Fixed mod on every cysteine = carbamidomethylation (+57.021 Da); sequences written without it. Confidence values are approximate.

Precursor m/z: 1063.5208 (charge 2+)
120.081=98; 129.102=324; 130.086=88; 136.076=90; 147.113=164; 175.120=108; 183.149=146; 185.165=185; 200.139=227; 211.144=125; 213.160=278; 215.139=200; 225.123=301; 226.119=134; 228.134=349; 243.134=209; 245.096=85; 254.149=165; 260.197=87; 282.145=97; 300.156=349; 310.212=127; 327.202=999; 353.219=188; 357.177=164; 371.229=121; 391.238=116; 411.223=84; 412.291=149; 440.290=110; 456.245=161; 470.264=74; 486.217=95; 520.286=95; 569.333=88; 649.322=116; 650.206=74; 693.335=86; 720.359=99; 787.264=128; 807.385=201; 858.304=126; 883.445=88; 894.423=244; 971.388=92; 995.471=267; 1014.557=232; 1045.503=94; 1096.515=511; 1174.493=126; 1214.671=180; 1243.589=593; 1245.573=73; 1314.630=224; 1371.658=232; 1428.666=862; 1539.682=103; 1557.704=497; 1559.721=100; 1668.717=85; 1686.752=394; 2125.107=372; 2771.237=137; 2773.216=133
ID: VLNLEEGGAFTTSSAEEMLK 99%
Matched intensity: 69%
Backbone bonds with an ion: 18 of 19
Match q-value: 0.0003
Measured neutral mass: 2125.027 Da
Peak identities:
147.11  y1+ +K
260.20  y2+ +L
391.24  y3+ +M
520.29  y4+ +E
649.32  y5+ +E
720.36  y6+ +A
807.39  y7+ +S
894.42  y8+ +S
995.47  y9+ +T
1096.52  y10+ +T
1243.59  y11+ +F
1314.63  y12+ +A
1371.66  y13+ +G
1428.67  y14+ +G
1557.70  y15+ +E
1686.75  y16+ +E
213.16  b2+ +VL
327.20  b3+ +N
440.29  b4+ +L
569.33  b5+ +E
883.45  b9+
129.10  y1-H2O+
130.09  y1-NH3+
1539.68  y15-H2O+
185.17  a2+
412.29  a4+
200.14  internal LN-CO
215.14  internal LE-CO
225.12  internal LE-H2O
228.13  internal LN
243.13  internal LE
357.18  internal NLE
470.26  internal LNLE
486.22  internal NLEE
120.08  imm(F)

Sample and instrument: Organism of origin: Brachypodium distachyon. The sample: material: leaf; health: healthy; extract: co-immunoprecipitation eluate, in-gel trypsin digest. Digested with trypsin. Measured on Q Exactive HF. Multiply charged fragments may be listed at their singly charged m/z, since the data were charge-deconvoluted.